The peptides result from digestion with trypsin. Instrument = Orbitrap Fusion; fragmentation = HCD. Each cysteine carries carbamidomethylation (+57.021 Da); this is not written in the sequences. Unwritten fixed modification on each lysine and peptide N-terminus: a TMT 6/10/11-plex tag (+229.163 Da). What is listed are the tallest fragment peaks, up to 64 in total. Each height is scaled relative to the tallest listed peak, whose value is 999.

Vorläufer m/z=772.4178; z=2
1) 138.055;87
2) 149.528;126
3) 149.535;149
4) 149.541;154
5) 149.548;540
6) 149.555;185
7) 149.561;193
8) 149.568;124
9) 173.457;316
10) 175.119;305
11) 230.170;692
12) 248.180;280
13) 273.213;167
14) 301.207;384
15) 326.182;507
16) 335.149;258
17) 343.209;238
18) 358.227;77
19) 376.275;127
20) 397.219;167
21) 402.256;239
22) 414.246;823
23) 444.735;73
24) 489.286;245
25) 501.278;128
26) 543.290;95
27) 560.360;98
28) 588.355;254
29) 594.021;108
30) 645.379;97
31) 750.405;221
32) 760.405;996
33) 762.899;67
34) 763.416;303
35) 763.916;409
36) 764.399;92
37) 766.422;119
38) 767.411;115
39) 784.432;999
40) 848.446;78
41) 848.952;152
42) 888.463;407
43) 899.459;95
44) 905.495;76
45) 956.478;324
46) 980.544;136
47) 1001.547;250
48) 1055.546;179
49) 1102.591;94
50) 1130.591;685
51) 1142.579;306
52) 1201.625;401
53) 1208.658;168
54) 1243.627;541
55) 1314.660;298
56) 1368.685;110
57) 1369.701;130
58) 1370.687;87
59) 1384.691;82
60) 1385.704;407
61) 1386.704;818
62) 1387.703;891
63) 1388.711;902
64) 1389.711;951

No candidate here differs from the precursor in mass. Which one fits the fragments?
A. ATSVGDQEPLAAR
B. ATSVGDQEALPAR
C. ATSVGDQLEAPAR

C, which is ATSVGDQLEAPAR. Tally of matched b and y ions: 15 for A, 17 for B and 20 for C.

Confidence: 99%
What each peak is: 784.432 [y7], 760.405 [b6], 414.246 [y4], 230.170 [intact tag], 1130.591 [b9], 1243.627 [y12], 326.182 [y3-NH3], 763.916 [precursor-H2O^2 M+1], 888.463 [b7], 1201.625 [b10], 301.207 [b1], 956.478 [y9], 1142.579 [y11], 175.119 [y1], 763.416 [precursor-H2O^2], 588.355 [b4], 1001.547 [b8], 489.286 [b3], 402.256 [b2], 343.209 [y3], 1055.546 [y10], 397.219 [y4-NH3], 273.213 [a1], 766.422 [y7-H2O], 767.411 [y7-NH3], 560.360 [a4], 645.379 [b5], 899.459 [y8], 543.290 [y5], 1102.591 [a9]